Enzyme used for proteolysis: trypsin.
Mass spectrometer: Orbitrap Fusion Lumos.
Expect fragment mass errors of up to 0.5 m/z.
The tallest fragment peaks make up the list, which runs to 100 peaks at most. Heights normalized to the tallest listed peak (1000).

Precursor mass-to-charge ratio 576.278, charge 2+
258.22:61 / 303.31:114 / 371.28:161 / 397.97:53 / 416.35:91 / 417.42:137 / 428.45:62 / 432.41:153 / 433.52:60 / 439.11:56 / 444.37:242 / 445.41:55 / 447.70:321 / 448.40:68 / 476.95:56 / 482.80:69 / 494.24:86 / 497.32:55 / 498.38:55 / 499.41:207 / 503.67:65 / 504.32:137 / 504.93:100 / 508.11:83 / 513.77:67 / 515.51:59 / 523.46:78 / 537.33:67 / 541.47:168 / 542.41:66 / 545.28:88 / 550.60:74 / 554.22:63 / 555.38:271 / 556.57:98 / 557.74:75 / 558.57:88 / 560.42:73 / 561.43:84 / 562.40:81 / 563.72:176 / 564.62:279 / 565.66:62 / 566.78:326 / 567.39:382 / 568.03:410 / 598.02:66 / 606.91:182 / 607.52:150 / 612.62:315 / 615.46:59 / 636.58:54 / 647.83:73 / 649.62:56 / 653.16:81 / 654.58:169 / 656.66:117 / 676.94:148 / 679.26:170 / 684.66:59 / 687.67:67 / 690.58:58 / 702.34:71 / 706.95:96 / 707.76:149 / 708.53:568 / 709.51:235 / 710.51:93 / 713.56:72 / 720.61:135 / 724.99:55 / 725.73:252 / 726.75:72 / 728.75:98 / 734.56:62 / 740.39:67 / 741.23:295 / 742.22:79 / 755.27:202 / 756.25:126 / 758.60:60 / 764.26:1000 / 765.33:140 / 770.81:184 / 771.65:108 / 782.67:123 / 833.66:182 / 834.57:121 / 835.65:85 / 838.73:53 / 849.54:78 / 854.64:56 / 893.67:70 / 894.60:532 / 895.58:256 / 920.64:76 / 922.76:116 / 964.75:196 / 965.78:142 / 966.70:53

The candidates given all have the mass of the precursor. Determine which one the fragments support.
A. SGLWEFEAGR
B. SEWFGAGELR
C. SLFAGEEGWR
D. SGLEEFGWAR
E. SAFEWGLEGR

A
How many b and y ions match? 11 for A, 4 for B, 1 for C, 8 for D and 2 for E.

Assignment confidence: high
Ion assignments:
mz,ion
258.22,b3
303.31,y3
416.35,a4
432.41,y4
433.52,y4 iso1
444.37,b4
445.41,b4 iso1
447.70,y7 2+
555.38,b5-H2O
556.57,b5-H2O iso1
561.43,y5-H2O
567.39,parent-H2O 2+
708.53,y6
709.51,y6 iso1
720.61,b6
849.54,b7
894.60,y7
895.58,y7 iso1
920.64,b8